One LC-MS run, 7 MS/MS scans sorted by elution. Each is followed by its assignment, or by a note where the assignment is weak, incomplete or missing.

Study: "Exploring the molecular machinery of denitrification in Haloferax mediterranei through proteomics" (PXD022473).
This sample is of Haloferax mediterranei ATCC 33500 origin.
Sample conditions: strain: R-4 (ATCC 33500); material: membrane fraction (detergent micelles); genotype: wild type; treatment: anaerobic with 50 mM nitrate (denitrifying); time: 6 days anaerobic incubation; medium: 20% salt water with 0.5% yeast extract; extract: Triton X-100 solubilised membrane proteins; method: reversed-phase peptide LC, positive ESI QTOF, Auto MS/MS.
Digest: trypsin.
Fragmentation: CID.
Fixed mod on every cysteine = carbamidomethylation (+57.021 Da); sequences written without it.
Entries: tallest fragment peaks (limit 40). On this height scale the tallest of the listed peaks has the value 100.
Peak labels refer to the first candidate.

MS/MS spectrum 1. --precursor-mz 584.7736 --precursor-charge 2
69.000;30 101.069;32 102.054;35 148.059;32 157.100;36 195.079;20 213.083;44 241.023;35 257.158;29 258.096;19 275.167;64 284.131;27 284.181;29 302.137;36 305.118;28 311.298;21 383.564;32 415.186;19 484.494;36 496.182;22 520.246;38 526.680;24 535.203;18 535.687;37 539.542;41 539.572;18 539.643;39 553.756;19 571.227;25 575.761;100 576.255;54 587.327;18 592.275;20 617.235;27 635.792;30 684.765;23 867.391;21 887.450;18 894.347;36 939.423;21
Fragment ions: nothing assigned
Proposed peptides: not identified

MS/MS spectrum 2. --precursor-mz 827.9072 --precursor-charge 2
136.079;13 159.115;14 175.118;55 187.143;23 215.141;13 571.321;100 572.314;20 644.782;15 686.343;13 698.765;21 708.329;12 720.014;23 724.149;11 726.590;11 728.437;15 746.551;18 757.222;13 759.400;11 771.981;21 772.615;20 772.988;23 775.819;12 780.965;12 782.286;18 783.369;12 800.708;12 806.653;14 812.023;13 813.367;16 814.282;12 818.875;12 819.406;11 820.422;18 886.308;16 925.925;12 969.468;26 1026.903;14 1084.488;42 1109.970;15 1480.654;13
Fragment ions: nothing assigned
Proposed peptides: not identified

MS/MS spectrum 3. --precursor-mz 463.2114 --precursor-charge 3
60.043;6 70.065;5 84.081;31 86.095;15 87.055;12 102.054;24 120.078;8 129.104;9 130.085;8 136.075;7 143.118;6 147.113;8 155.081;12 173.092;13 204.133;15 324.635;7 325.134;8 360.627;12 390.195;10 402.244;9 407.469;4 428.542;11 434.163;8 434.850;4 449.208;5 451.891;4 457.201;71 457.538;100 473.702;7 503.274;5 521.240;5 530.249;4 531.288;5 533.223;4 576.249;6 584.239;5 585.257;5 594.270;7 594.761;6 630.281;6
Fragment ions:
mz,ion
147.113,y1
204.133,y2
390.195,y4
503.274,y5
594.270,y11^2
130.085,y1-NH3
521.240,y10-NH3^2
585.257,y11-H2O^2
102.054,a1
173.092,a2
457.201,precursor-H2O^3
457.538,precursor-NH3^3
84.081,imm. K-NH3
86.095,imm. L/I
120.078,imm. F
Proposed peptides:
#1 EAELAADFLGEGK with a potassium ion in place of a proton (+37.956 Da); the site is not settled [uncertain]

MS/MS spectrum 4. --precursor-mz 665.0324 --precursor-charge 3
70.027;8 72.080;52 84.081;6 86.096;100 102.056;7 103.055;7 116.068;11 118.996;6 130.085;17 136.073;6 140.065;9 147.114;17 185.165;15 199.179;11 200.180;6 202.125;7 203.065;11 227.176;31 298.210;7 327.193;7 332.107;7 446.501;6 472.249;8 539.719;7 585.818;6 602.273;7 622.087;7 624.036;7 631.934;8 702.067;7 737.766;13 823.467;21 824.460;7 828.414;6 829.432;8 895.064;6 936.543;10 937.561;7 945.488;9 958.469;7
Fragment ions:
mz,ion
147.114,y1
823.467,y6
936.543,y7
227.176,b2
298.210,b3
829.432,b8
958.469,b9
130.085,y1-NH3
199.179,a2
203.065,int(SD)
332.107,int(SDE)
72.080,imm. V
84.081,imm. K-NH3
86.096,imm. L/I
102.056,imm. E
136.073,imm. Y
Proposed peptides:
#1 ILAESLSDEVLTQK(+43.01)YIK [uncertain]

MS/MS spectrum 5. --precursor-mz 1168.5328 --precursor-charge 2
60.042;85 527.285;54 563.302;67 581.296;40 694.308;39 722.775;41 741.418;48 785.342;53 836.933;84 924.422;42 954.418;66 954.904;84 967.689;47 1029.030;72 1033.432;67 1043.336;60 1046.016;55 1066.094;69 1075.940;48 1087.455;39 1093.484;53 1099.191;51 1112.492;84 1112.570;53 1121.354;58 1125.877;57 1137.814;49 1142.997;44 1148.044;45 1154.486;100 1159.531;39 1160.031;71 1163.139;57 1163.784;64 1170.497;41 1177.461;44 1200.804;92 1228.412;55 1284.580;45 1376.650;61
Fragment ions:
mz,ion
581.296,y5
954.418,y17^2
741.418,b8
563.302,y5-H2O
1159.531,precursor-H2O^2
1160.031,precursor-NH3^2
Proposed peptides:
#1 SLLDAAAVEFEDEDEVSVYGR with a sodium ion in place of a proton (+21.982 Da) (unlocalised) [outside chance]

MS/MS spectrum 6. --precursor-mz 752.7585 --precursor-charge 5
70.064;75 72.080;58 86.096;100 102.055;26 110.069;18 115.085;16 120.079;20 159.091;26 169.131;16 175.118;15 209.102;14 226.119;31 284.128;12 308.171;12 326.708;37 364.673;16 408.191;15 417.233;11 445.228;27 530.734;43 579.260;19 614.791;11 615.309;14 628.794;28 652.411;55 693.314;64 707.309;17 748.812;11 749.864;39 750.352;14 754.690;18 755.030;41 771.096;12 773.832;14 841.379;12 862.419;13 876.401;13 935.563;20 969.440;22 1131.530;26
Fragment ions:
mz,ion
175.118,y1
652.411,y6
326.708,y6^2
935.563,y9
876.401,y17^2
969.440,y18^2
1131.530,y21^2
209.102,b2
308.171,b3
445.228,b4
364.673,b7^2
408.191,b8^2
530.734,b11^2
579.260,b12^2
628.794,b13^2
693.314,b14^2
749.864,b15^2
862.419,b17^2
417.233,a4
226.119,int(PQ)
70.064,imm. P
72.080,imm. V
86.096,imm. L/I
102.055,imm. E
110.069,imm. H
120.079,imm. F
159.091,imm. W
Proposed peptides:
#1 HAVHPGESMGGPVELPQVWAFSADDGDPSVPGPILR and a calcium ion in place of two protons (+37.947 Da), position not fixed by the fragments [uncertain]

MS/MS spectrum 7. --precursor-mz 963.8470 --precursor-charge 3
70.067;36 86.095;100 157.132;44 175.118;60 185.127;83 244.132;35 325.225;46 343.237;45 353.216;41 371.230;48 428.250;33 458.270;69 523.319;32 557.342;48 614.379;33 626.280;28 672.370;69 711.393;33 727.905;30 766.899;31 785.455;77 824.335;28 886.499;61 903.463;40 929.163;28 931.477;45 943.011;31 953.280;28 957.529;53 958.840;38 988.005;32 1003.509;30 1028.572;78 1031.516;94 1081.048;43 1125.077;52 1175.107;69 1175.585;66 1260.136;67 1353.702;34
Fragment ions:
mz,ion
175.118,y1
458.270,y4
557.342,y5
672.370,y6
785.455,y7
886.499,y8
957.529,y9
1028.572,y10
727.905,y14^2
988.005,y20^2
1031.516,y21^2
1081.048,y22^2
1175.107,y24^2
1260.136,y26^2
185.127,b2
371.230,b4
428.250,b5
353.216,b4-H2O
523.319,b6-H2O
711.393,b8-H2O
157.132,a2
70.067,imm. P
86.095,imm. L/I
Proposed peptides:
#1 LASVGITSVSGLAAADPSEIAATIDVPVSR + a sodium ion in place of a proton (+21.982 Da) (site open) [probable]